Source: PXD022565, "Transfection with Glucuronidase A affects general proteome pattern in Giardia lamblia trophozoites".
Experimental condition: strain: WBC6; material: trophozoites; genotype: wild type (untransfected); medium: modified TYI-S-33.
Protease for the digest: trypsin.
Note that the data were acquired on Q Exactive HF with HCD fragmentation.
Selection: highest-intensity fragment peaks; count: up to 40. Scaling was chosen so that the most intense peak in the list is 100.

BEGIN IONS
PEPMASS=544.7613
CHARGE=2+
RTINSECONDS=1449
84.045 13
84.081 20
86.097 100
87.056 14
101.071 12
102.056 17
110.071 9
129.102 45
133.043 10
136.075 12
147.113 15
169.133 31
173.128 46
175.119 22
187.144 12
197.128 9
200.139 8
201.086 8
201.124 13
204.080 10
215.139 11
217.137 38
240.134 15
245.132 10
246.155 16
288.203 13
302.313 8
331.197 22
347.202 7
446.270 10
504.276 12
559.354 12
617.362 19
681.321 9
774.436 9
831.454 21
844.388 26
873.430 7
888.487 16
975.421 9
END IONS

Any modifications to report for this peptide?
Yes, record carbamidomethylation on C5.

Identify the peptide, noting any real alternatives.
IMYSC[Carbamidomethyl]LSSK - 0.99

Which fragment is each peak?
| m/z | ion |
|---|---|
| 84.081 | immonium K-NH3 |
| 86.097 | immonium L/I |
| 129.102 | y(1)-H2O |
| 133.043 | immonium C(cam) |
| 136.075 | immonium Y |
| 147.113 | y(1) |
| 217.137 | a(2) |
| 245.132 | b(2) |
| 681.321 | y(6) |
| 844.388 | y(7) |
| 975.421 | y(8) |
Looks chimeric with: SLNSQLVTAR, 2+, precursor 544.81. Ions: y(1) 175.119, b(2) 201.124, y(2) 246.155, y(3) 347.202, y(4) 446.270, y(5) 559.354, y(8) 888.487